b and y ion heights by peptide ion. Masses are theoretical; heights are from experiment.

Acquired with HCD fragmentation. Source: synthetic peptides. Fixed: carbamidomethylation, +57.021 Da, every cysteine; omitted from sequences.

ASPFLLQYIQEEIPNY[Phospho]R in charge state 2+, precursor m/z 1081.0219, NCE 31
* 175.119 -> 90 = y1;
* 403.198 -> 100 = b4;
* 516.282 -> 130 = b5;
* 629.244 -> 999 = y4;
* 629.366 -> 120 = b6;
* 742.328 -> 240 = y5;
* 757.424 -> 50 = b7;
* 920.488 -> 50 = b8;
* 1000.414 -> 50 = y7;
* 1033.572 -> 30 = b9;
* 1128.472 -> 40 = y8;
* 1241.556 -> 300 = y9;
* 1404.620 -> 250 = y10;
* 1645.762 -> 60 = y12

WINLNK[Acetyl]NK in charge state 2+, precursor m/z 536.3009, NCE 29
* 147.113 -> 40 = y1;
* 261.156 -> 40 = y2;
* 300.171 -> 150 = b2;
* 414.214 -> 70 = b3;
* 431.261 -> 70 = y3;
* 443.261 -> 10 = y7++;
* 527.298 -> 30 = b4;
* 545.304 -> 150 = y4;
* 658.388 -> 180 = y5;
* 772.431 -> 999 = y6;
* 885.515 -> 240 = y7

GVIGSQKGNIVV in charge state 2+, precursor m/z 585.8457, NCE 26
* 118.086 -> 50 = y1;
* 157.097 -> 70 = b2;
* 217.155 -> 340 = y2;
* 270.181 -> 90 = b3;
* 327.203 -> 40 = b4;
* 414.235 -> 20 = b5;
* 421.230 -> 210 = b9++;
* 477.772 -> 360 = b10++;
* 507.801 -> 70 = y10++;
* 527.306 -> 70 = b11++;
* 542.293 -> 30 = b6;
* 629.398 -> 20 = y6;
* 670.388 -> 20 = b7;
* 727.410 -> 40 = b8;
* 757.457 -> 30 = y7;
* 841.453 -> 519 = b9;
* 844.489 -> 80 = y8;
* 901.510 -> 310 = y9;
* 954.537 -> 999 = b10;
* 1014.594 -> 70 = y10;
* 1053.605 -> 70 = b11

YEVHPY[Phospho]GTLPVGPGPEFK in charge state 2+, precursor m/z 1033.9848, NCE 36
* 147.113 -> 90 = y1;
* 293.113 -> 270 = b2;
* 294.181 -> 310 = y2;
* 392.182 -> 90 = b3;
* 520.277 -> 310 = y4;
* 529.241 -> 480 = b4;
* 577.298 -> 90 = y5;
* 674.351 -> 579 = y6;
* 731.372 -> 999 = y7;
* 769.868 -> 210 = y14++;
* 838.398 -> 50 = y15++;
* 927.493 -> 789 = y9;
* 1140.476 -> 220 = b9;
* 1336.597 -> 80 = b11;
* 1393.619 -> 100 = b12;
* 1538.729 -> 80 = y14

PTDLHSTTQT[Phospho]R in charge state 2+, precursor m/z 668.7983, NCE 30
* 175.119 -> 400 = y1;
* 199.108 -> 210 = b2;
* 314.135 -> 969 = b3;
* 427.219 -> 529 = b4;
* 455.693 -> 150 = y7++;
* 564.278 -> 999 = b5;
* 569.748 -> 240 = y9++;
* 651.310 -> 420 = b6;
* 686.287 -> 190 = y5;
* 773.319 -> 729 = y6;
* 910.378 -> 689 = y7;
* 981.464 -> 210 = b9;
* 1023.462 -> 140 = y8

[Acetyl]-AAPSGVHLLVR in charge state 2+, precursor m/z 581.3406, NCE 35
* 175.119 -> 220 = y1;
* 185.092 -> 180 = b2;
* 274.187 -> 80 = y2;
* 282.145 -> 40 = b3;
* 319.211 -> 170 = y5++;
* 368.745 -> 40 = y6++;
* 387.271 -> 150 = y3;
* 397.256 -> 140 = y7++;
* 426.198 -> 10 = b5;
* 440.772 -> 280 = y8++;
* 489.298 -> 999 = y9++;
* 494.285 -> 20 = b10++;
* 500.355 -> 240 = y4;
* 524.817 -> 160 = y10++;
* 637.414 -> 519 = y5;
* 662.326 -> 40 = b7;
* 736.483 -> 80 = y6;
* 775.410 -> 20 = b8;
* 793.504 -> 280 = y7;
* 880.536 -> 480 = y8;
* 888.494 -> 10 = b9;
* 977.589 -> 480 = y9;
* 1048.626 -> 20 = y10

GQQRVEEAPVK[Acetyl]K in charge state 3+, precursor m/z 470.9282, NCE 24
* 147.113 -> 30 = y1;
* 186.087 -> 200 = b2;
* 235.627 -> 30 = b4++;
* 257.173 -> 410 = y4++;
* 285.161 -> 20 = b5++;
* 292.692 -> 70 = y5++;
* 314.146 -> 10 = b3;
* 317.218 -> 110 = y2;
* 349.683 -> 60 = b6++;
* 414.204 -> 100 = b7++;
* 416.287 -> 50 = y3;
* 449.723 -> 80 = b8++;
* 470.247 -> 60 = b4;
* 471.269 -> 80 = y8++;
* 513.340 -> 769 = y4;
* 549.319 -> 130 = y9++;
* 569.315 -> 50 = b5;
* 584.377 -> 150 = y5;
* 613.349 -> 999 = y10++;
* 698.358 -> 70 = b6;
* 713.419 -> 120 = y6;
* 827.401 -> 130 = b7;
* 842.462 -> 50 = y7;
* 898.438 -> 110 = b8

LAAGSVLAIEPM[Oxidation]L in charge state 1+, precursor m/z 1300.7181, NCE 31
* 185.128 -> 60 = b2;
* 256.166 -> 20 = b3;
* 279.137 -> 180 = y2;
* 313.187 -> 60 = b4;
* 376.190 -> 999 = y3;
* 400.219 -> 40 = b5;
* 499.287 -> 350 = b6;
* 505.233 -> 50 = y4;
* 612.372 -> 300 = b7;
* 683.409 -> 340 = b8;
* 796.493 -> 80 = b9;
* 925.535 -> 50 = b10

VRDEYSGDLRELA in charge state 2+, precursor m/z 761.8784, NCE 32
* 203.139 -> 30 = y2;
* 256.177 -> 70 = b2;
* 371.204 -> 80 = b3;
* 461.699 -> 10 = b8++;
* 488.283 -> 30 = y4;
* 500.246 -> 90 = b4;
* 596.291 -> 130 = b10++;
* 601.367 -> 999 = y5;
* 660.813 -> 120 = b11++;
* 663.310 -> 40 = b5;
* 712.344 -> 30 = y12++;
* 717.355 -> 80 = b12++;
* 750.342 -> 30 = b6;
* 773.415 -> 40 = y7;
* 807.363 -> 20 = b7;
* 860.447 -> 70 = y8;
* 922.390 -> 809 = b8;
* 1023.511 -> 90 = y9;
* 1035.474 -> 30 = b9;
* 1152.553 -> 70 = y10;
* 1267.580 -> 110 = y11

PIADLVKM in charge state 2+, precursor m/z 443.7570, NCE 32
* 150.058 -> 230 = y1;
* 211.144 -> 480 = b2;
* 278.153 -> 999 = y2;
* 282.181 -> 200 = b3;
* 377.222 -> 140 = y3;
* 397.208 -> 869 = b4;
* 490.306 -> 100 = y4;
* 510.292 -> 470 = b5;
* 605.333 -> 90 = y5;
* 609.361 -> 70 = b6;
* 676.370 -> 460 = y6;
* 789.454 -> 240 = y7

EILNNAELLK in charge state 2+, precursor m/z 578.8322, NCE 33
* 147.113 -> 999 = y1;
* 243.134 -> 238 = b2;
* 260.197 -> 619 = y2;
* 356.218 -> 32 = b3;
* 373.281 -> 127 = y3;
* 502.324 -> 127 = y4;
* 573.361 -> 159 = y5;
* 655.341 -> 79 = b6;
* 687.404 -> 270 = y6;
* 801.446 -> 555 = y7;
* 914.531 -> 539 = y8;
* 1027.615 -> 63 = y9

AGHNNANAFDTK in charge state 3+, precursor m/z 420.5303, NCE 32
* 147.113 -> 270 = y1;
* 247.609 -> 30 = b5++;
* 248.160 -> 999 = y2;
* 255.632 -> 20 = y4++;
* 266.125 -> 90 = b3;
* 283.128 -> 50 = b6++;
* 291.150 -> 10 = y5++;
* 340.149 -> 30 = b7++;
* 363.187 -> 460 = y3;
* 375.668 -> 10 = b8++;
* 380.168 -> 140 = b4;
* 494.211 -> 350 = b5;
* 510.256 -> 330 = y4;
* 565.248 -> 260 = b6;
* 581.293 -> 310 = y5;
* 679.291 -> 120 = b7;
* 695.336 -> 210 = y6;
* 750.328 -> 40 = b8

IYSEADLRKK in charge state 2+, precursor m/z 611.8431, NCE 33
* 147.113 -> 40 = y1;
* 275.208 -> 20 = y2;
* 277.155 -> 190 = b2;
* 364.187 -> 40 = b3;
* 365.732 -> 30 = y6++;
* 430.253 -> 20 = y7++;
* 431.309 -> 40 = y3;
* 473.769 -> 220 = y8++;
* 544.393 -> 400 = y4;
* 555.301 -> 260 = y9++;
* 659.420 -> 130 = y5;
* 679.293 -> 10 = b6;
* 730.457 -> 220 = y6;
* 859.500 -> 170 = y7;
* 946.532 -> 999 = y8;
* 948.479 -> 10 = b8;
* 1076.573 -> 30 = b9;
* 1109.595 -> 240 = y9

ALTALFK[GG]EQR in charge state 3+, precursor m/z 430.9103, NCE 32
* 175.119 -> 200 = y1;
* 185.128 -> 360 = b2;
* 286.176 -> 260 = b3;
* 303.178 -> 430 = y2;
* 337.683 -> 50 = y4++;
* 357.213 -> 30 = b4;
* 411.217 -> 330 = y5++;
* 432.220 -> 619 = y3;
* 467.759 -> 200 = y6++;
* 470.297 -> 10 = b5;
* 494.777 -> 10 = b8++;
* 503.277 -> 70 = y7++;
* 553.801 -> 30 = y8++;
* 674.358 -> 769 = y4;
* 821.426 -> 999 = y5;
* 934.510 -> 480 = y6;
* 1005.548 -> 90 = y7;
* 1106.595 -> 10 = y8;
* 1116.605 -> 10 = b9